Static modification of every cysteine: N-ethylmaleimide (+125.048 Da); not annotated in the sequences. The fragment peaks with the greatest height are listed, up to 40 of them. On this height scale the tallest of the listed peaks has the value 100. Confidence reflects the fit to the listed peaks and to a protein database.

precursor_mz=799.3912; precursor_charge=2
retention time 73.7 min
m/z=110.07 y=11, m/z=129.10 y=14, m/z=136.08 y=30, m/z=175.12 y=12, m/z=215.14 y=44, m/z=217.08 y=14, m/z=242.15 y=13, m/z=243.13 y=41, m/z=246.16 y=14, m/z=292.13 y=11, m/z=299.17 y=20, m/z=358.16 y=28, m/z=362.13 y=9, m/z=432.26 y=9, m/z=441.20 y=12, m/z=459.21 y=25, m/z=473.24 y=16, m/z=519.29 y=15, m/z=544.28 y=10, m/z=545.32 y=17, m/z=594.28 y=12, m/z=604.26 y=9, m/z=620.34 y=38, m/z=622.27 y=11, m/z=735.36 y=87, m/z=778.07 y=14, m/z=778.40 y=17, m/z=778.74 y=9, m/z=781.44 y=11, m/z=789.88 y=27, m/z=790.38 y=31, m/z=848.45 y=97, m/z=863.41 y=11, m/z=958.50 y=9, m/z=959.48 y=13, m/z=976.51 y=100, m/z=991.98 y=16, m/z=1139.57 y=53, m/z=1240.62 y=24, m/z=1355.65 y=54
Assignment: LQ[Deamidated]DTYQLDTSSVAR
Confidence: 98%
PTMs: deamidation on Q2
Chemical formula: C67H108N18O27
Monoisotopic mass: 1596.7631 Da
Precursor error: +2.9 ppm
Matched intensity: 81%
Protein's organism: Drosophila melanogaster
Precursor neutral mass: 1596.768 Da
Peak annotations: Imm-Y 136.08, y1 175.12, a2 215.14, internal-DT 217.08, internal-QL 242.15, b2 243.13, y2 246.16, internal-YQ 292.13, b3 358.16, y4 432.26, b4-H2O 441.20, b4 459.21, y5 519.29, a5 594.28, b5-H2O 604.26, y6 620.34, b5 622.27, y7 735.36, parent-H2O++ 790.38, y8 848.45, b7 863.41, y9-H2O 958.50, y9-NH3 959.48, y9 976.51, y10 1139.57, y11 1240.62, y12 1355.65

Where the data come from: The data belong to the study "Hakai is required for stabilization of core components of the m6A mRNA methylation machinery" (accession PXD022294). Organism(s): Drosophila melanogaster. Sample conditions: strain: S2R+; material: cells; silac mix: Hakai knockdown (heavy) vs lacZ control knockdown (light), forward. Proteins were digested with trypsin. The fragmentation method was HCD, and the measurements were made on Q Exactive Plus.